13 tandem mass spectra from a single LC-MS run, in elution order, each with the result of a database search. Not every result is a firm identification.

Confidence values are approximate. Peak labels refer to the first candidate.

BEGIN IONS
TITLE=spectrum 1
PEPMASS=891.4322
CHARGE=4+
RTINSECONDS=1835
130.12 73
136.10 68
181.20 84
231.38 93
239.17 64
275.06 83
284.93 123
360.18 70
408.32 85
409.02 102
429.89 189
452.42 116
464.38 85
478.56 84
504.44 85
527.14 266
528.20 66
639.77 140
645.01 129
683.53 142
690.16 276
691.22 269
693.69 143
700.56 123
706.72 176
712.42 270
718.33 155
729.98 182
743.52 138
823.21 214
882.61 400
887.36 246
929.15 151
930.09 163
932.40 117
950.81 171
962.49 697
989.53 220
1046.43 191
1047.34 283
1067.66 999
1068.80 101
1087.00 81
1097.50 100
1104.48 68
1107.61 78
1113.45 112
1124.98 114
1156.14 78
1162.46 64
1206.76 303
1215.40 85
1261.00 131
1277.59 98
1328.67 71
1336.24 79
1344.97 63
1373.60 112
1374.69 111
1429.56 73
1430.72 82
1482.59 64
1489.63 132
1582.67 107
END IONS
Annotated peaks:
m/z 130.12: y1-NH3
m/z 527.14: b5
m/z 528.20: b5 M+1
m/z 690.16: b6
m/z 743.52: y14^2
m/z 932.40: b9
m/z 962.49: y19^2
m/z 989.53: b10
m/z 1046.43: b11
m/z 1067.66: y21^2
m/z 1124.98: y22^2
m/z 1206.76: y11
m/z 1277.59: y12
m/z 1344.97: y28^2
m/z 1429.56: b15
m/z 1489.63: b31^2
m/z 1582.67: y15
Rank 1: NRNAAYGQGGGPDGNPLGGVQPHAAPGNESHPVLEK
Confidence: 90%
Bond coverage: 14 of 35

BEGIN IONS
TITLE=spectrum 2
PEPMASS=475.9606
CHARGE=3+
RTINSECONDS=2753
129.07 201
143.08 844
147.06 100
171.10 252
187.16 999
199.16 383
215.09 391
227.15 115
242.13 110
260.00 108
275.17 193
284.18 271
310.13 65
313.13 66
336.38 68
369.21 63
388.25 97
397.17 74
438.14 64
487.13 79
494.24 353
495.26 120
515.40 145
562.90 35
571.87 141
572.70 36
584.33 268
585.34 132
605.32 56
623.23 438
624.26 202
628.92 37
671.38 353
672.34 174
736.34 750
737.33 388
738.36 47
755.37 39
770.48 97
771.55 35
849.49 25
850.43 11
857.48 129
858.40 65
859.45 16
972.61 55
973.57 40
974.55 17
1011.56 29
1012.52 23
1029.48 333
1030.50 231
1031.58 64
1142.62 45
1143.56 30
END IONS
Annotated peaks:
m/z 129.07: y1-H2O
m/z 143.08: a2
m/z 147.06: y1
m/z 171.10: b2
m/z 199.16: b4^2
m/z 275.17: y2
m/z 284.18: b3
m/z 336.38: y6^2
m/z 388.25: y3
m/z 397.17: b4
m/z 515.40: y10^2
m/z 562.90: y11-H2O^2
m/z 571.87: y11^2
m/z 584.33: y5
m/z 585.34: y5 M+1
m/z 671.38: y6
m/z 672.34: y6 M+1
m/z 755.37: b8
m/z 770.48: y7
m/z 771.55: y7 M+1
m/z 857.48: y8
m/z 858.40: y8 M+1
m/z 972.61: y9
m/z 973.57: y9 M+1
m/z 1011.56: y10-H2O
m/z 1029.48: y10
m/z 1030.50: y10 M+1
m/z 1142.62: y11
m/z 1143.56: y11 M+1
Rank 1: GIILGDSVSPVIKK
Confidence: 99%
Bond coverage: 11 of 13

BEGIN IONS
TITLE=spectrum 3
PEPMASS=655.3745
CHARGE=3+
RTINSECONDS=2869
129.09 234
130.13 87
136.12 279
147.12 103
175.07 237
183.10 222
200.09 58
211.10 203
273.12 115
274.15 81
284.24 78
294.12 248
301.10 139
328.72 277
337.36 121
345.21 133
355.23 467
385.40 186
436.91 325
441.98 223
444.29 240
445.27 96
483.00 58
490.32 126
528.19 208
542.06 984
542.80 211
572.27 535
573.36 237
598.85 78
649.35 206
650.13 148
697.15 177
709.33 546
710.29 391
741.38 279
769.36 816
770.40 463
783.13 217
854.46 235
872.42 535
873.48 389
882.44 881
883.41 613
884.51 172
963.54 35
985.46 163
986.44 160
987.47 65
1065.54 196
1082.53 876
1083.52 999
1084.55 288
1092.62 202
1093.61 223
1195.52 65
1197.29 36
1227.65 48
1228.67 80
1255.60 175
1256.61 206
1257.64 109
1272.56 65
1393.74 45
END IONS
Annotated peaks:
m/z 175.07: y1
m/z 200.09: b3^2
m/z 274.15: y2
m/z 328.72: b5^2
m/z 345.21: y3
m/z 355.23: y6^2
m/z 385.40: b6^2
m/z 436.91: y11^3 or y7^2
m/z 441.98: b7^2
m/z 444.29: y4
m/z 445.27: y4 M+1
m/z 490.32: b8^2
m/z 528.19: b4
m/z 542.06: y9^2
m/z 572.27: y5
m/z 573.36: y5 M+1
m/z 649.35: parent-H2O^3
m/z 697.15: b11^2
m/z 709.33: y6
m/z 741.38: a6
m/z 769.36: b6
m/z 770.40: b6 M+1
m/z 854.46: a7 or y7-H2O
m/z 872.42: y7
m/z 882.44: b7
m/z 883.41: b7 M+1
m/z 985.46: y8
m/z 1065.54: y9-NH3
m/z 1082.53: y9
m/z 1092.62: b9
m/z 1195.52: y10
m/z 1227.65: a10
m/z 1255.60: b10
Rank 1: LREEQLLPIYHQVAVR
Confidence: 99%
Bond coverage: 13 of 15

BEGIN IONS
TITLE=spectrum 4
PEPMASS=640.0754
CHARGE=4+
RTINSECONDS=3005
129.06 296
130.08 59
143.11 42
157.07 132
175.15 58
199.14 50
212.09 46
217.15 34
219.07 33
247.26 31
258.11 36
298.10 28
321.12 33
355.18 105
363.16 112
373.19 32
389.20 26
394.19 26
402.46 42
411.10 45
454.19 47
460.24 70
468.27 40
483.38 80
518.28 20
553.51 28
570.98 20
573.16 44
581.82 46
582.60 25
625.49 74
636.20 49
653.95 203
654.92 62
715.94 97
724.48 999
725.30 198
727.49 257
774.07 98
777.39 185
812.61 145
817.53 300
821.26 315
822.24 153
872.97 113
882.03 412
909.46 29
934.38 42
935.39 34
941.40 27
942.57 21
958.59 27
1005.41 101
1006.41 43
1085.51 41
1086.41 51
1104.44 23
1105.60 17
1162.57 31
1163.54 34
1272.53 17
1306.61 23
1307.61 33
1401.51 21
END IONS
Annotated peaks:
m/z 129.06: y1-H2O
m/z 258.11: y2-NH3
m/z 460.24: y4
m/z 581.82: y10^2
m/z 625.49: y11^2
m/z 636.20: b5
m/z 653.95: y12^2
m/z 727.49: y13^2
m/z 777.39: y14^2
m/z 812.61: y15^2
m/z 821.26: b7
m/z 822.24: b7 M+1
m/z 934.38: b8
m/z 941.40: y8-NH3
m/z 958.59: y8
m/z 1005.41: b9
m/z 1006.41: b9 M+1
m/z 1086.41: b10-H2O
m/z 1104.44: b10
m/z 1162.57: y10
m/z 1306.61: y12
Rank 1: NSRYDGQIAVFGSGFQEQLGKQK
Confidence: 99%
Bond coverage: 10 of 22

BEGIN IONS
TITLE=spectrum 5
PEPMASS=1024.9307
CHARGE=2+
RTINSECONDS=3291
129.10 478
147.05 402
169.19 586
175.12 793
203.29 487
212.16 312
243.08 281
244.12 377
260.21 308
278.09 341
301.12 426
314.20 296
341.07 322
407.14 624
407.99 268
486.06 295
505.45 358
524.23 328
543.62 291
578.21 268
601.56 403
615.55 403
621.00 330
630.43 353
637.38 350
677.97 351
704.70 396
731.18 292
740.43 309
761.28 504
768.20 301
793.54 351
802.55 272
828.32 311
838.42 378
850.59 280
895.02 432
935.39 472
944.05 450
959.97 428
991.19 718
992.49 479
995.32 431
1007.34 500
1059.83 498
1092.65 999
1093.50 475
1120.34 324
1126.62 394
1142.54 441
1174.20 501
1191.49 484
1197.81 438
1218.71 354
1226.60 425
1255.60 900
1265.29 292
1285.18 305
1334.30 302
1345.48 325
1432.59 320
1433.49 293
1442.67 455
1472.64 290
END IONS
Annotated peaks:
m/z 175.12: y1
m/z 260.21: b2-H2O
m/z 278.09: b2
m/z 578.21: b5
m/z 731.18: y6
m/z 991.19: y8
m/z 1092.65: y9
m/z 1093.50: y9 M+1
m/z 1255.60: y10
Rank 1: YNGQDSEYTEMAENLER
Confidence: 90%
Bond coverage: 7 of 16

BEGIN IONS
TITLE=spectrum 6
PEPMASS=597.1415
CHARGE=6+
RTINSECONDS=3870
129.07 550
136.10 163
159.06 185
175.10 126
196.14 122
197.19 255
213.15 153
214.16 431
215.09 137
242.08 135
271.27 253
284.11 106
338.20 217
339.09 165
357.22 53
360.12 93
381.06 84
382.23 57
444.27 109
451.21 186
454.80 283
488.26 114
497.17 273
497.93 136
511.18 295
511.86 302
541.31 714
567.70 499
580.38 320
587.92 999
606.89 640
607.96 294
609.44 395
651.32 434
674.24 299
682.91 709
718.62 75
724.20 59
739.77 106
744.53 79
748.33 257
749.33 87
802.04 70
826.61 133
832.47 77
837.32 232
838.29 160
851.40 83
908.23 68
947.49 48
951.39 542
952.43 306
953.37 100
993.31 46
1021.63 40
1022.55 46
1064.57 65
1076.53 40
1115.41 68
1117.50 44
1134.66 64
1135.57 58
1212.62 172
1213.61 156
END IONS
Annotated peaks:
m/z 136.10: Y immonium
m/z 175.10: y1
m/z 271.27: y5^2
m/z 444.27: y4
m/z 454.80: b7^2
m/z 511.18: b8^2
m/z 541.31: y5
m/z 567.70: b9^2 or y15^3
m/z 606.89: y11^2
m/z 682.91: b11^2
m/z 744.53: y13^2
m/z 748.33: b12^2
m/z 802.04: y14^2
m/z 826.61: b14^2
m/z 832.47: y7
m/z 908.23: b7
m/z 947.49: y8
m/z 1021.63: b8
m/z 1115.41: y10
m/z 1117.50: b9-NH3
m/z 1134.66: b9
m/z 1135.57: b9 M+1
m/z 1212.62: y11
m/z 1213.61: y11 M+1
Rank 1: LEEERHNLITEMVGLNPDFKPPADYKPPATR
Confidence: 99%
Bond coverage: 15 of 30

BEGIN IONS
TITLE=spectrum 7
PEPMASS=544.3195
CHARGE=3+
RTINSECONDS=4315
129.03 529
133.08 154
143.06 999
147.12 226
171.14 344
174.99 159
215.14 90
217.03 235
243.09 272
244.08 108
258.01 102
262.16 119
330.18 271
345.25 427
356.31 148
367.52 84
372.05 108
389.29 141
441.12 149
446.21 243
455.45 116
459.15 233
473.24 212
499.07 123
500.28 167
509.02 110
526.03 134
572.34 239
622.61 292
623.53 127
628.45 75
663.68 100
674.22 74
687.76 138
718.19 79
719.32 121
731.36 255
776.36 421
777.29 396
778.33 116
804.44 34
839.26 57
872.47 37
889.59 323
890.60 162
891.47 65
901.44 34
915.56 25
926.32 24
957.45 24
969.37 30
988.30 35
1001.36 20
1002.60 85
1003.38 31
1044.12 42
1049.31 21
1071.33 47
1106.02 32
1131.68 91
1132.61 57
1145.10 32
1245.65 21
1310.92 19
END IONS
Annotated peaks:
m/z 129.03: y1-H2O
m/z 143.06: a2
m/z 147.12: y1
m/z 171.14: b2
m/z 258.01: b3
m/z 345.25: y3
m/z 372.05: b7^2 or y10-H2O^3
m/z 473.24: y4
m/z 500.28: b5
m/z 572.34: y5
m/z 687.76: y12^2
m/z 719.32: y6
m/z 731.36: y13^2
m/z 776.36: y7
m/z 872.47: y8-NH3
m/z 889.59: y8
m/z 890.60: y8 M+1
m/z 1002.60: y9
m/z 1131.68: y10
m/z 1132.61: y10 M+1
Rank 1: AVSELELLGFVKPTK
Confidence: 99%
Bond coverage: 11 of 14

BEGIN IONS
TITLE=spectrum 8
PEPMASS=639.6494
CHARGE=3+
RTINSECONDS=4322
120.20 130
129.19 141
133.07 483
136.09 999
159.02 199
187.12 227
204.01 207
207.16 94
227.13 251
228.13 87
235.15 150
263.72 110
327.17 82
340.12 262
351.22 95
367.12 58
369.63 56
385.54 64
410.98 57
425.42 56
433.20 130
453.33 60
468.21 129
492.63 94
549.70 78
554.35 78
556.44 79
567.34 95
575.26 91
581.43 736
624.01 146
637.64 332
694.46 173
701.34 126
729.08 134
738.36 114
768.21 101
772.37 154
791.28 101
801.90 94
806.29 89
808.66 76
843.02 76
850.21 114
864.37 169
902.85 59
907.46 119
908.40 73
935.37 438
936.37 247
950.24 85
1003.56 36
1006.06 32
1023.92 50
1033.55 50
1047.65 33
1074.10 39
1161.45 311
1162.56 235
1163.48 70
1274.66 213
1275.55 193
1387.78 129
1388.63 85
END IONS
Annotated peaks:
m/z 136.09: Y immonium
m/z 159.02: W immonium
m/z 581.43: b10^2
m/z 738.36: b7-NH3 or y6-H2O
m/z 801.90: y13^2
m/z 1033.55: b9
m/z 1047.65: y8
m/z 1161.45: b10
Rank 1: SPMIDNPDYQGIWKPR
Confidence: 45%

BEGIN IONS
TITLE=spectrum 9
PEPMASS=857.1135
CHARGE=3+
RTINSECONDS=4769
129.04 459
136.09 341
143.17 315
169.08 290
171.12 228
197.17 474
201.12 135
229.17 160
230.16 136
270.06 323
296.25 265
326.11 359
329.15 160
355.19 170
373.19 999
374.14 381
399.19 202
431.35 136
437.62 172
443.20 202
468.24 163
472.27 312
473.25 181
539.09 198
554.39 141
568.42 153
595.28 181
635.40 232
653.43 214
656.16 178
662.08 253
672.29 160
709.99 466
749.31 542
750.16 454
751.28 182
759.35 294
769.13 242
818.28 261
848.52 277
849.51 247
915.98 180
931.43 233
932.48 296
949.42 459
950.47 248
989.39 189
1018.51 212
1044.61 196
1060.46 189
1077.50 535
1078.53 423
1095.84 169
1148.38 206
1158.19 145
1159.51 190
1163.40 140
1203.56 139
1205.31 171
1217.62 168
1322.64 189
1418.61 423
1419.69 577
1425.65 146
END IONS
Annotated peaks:
m/z 136.09: Y immonium
m/z 143.17: a2
m/z 171.12: b2
m/z 270.06: b3
m/z 355.19: y3-H2O
m/z 373.19: y3
m/z 399.19: b4
m/z 468.24: a5
m/z 472.27: y4
m/z 595.28: b6
m/z 635.40: y5
m/z 662.08: b13^2
m/z 672.29: y12-H2O^2
m/z 709.99: y13^2
m/z 749.31: y6
m/z 848.52: y7
m/z 931.43: y8-H2O
m/z 932.48: y8-NH3
m/z 949.42: y8
m/z 950.47: y8 M+1
m/z 1060.46: y9-NH3
m/z 1077.50: y9
m/z 1078.53: y9 M+1
m/z 1322.64: b13
m/z 1418.61: y13
Rank 1: GIVEPVEVVDNGNGIQTVNYVPTR
Confidence: 70%
Other candidates: GIVEPVEIVDNGNGVQTVNYVPTR 30%
More than one peptide fits the precursor and some of the fragments.

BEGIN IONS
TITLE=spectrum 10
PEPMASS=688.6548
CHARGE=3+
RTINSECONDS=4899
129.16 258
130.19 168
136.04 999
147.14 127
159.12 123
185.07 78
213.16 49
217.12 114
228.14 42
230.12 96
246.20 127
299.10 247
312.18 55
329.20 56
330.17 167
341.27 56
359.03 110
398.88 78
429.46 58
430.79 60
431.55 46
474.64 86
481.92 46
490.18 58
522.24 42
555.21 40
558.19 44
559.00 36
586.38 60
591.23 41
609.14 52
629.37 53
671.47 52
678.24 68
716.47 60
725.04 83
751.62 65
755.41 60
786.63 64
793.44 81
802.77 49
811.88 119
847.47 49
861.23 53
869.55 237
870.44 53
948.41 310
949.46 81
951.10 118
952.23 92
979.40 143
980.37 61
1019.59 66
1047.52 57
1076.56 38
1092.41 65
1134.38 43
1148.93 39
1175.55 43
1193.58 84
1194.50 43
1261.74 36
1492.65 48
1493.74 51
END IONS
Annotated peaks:
m/z 129.16: y1-H2O
m/z 136.04: Y immonium
m/z 147.14: y1
m/z 159.12: W immonium
m/z 228.14: y2-H2O
m/z 246.20: y2
m/z 299.10: a2
m/z 490.18: y7^2
m/z 522.24: y4
m/z 678.24: y5
m/z 793.44: y6
m/z 811.88: y12^2
m/z 869.55: y13^2
m/z 951.10: y14^2
m/z 979.40: y7
m/z 980.37: y7 M+1
m/z 1193.58: y9
m/z 1194.50: y9 M+1
Rank 1: YYDNEWTLWDRFEVK
Confidence: 99%
Bond coverage: 10 of 14

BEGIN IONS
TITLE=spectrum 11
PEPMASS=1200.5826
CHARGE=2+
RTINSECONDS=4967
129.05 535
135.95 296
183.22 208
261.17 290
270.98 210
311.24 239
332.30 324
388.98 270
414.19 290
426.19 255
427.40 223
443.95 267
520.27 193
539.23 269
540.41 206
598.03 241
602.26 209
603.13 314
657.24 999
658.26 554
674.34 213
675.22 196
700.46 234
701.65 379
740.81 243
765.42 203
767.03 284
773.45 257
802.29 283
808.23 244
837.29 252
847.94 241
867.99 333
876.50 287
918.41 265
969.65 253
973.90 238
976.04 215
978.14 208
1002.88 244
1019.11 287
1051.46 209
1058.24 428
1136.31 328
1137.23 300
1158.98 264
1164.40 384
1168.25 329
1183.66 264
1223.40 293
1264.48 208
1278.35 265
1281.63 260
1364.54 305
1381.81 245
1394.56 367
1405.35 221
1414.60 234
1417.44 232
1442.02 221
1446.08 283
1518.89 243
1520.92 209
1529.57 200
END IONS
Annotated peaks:
m/z 129.05: y1-H2O
m/z 261.17: y3
m/z 332.30: y4
m/z 603.13: b6
m/z 657.24: y7
m/z 658.26: y7 M+1
m/z 674.34: b7
m/z 773.45: b8
Rank 1: MVATEAAVVDELNEAAEPDLAGGK
Confidence: 90%
Bond coverage: 6 of 23

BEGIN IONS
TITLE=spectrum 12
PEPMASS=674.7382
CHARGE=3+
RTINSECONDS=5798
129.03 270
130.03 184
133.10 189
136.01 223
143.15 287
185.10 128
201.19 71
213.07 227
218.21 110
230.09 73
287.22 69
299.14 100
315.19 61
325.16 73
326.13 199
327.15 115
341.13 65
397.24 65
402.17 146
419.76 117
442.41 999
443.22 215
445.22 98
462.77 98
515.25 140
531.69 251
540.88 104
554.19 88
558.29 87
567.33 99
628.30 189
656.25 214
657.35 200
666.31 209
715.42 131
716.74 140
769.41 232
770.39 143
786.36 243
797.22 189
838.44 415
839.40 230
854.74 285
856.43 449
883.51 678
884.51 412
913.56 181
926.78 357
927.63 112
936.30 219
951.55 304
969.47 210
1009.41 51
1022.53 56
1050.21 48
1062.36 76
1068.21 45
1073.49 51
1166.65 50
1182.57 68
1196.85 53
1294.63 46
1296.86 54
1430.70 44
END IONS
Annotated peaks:
m/z 129.03: y1-H2O
m/z 136.01: Y immonium
m/z 143.15: a2
m/z 201.19: y2-NH3
m/z 218.21: y2
m/z 299.14: y3-H2O
m/z 442.41: y8^2
m/z 445.22: y4
m/z 558.29: y5
m/z 769.41: y7-NH3
m/z 770.39: y7-NH3 M+1
m/z 786.36: y7
m/z 883.51: y8
m/z 884.51: y8 M+1
m/z 926.78: y17^2
m/z 1196.85: y11
m/z 1430.70: y13
Rank 1: GLPPVQAYLSIPDIIKVAK
Confidence: 90%
Bond coverage: 8 of 18

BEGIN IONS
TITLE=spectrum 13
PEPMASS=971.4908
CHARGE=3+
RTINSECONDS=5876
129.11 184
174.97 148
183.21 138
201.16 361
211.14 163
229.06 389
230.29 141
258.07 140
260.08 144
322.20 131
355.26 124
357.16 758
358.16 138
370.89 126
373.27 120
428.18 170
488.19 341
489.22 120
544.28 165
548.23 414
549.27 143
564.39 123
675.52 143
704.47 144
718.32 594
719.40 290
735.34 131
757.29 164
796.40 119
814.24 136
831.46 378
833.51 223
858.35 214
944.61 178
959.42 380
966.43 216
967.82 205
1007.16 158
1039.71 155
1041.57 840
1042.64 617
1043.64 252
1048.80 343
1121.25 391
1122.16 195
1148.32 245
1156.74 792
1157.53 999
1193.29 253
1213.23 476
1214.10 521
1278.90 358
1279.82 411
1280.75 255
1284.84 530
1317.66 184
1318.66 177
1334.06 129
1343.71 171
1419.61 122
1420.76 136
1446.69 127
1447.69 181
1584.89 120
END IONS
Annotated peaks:
m/z 174.97: y1
m/z 201.16: a2
m/z 211.14: b2-H2O
m/z 229.06: b2
m/z 322.20: y2
m/z 357.16: b3
m/z 358.16: b3 M+1
m/z 488.19: b4
m/z 489.22: b4 M+1
m/z 548.23: y4
m/z 549.27: y4 M+1
m/z 718.32: y6
m/z 719.40: y6 M+1
m/z 831.46: y7
m/z 944.61: y8
m/z 1041.57: y9
m/z 1042.64: y9 M+1
m/z 1121.25: y19^2
m/z 1156.74: y20^2
m/z 1213.23: y21^2
m/z 1278.90: y22^2
m/z 1317.66: y11
m/z 1318.66: y11 M+1
m/z 1446.69: y12
Rank 1: VEQMIANDNSLNHEYLPILGLPEFR
Confidence: 99%
Bond coverage: 14 of 24

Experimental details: The biological material was derived from Xenopus laevis. Sample conditions: material: egg extract; extract: biotinylated H3.3 N-terminal tail peptide pull-down, streptavidin beads. Digest: trypsin. Peptides were fragmented with HCD and the spectra were recorded on Orbitrap Fusion. Fragment masses are of low resolution, good to about 0.5 m/z.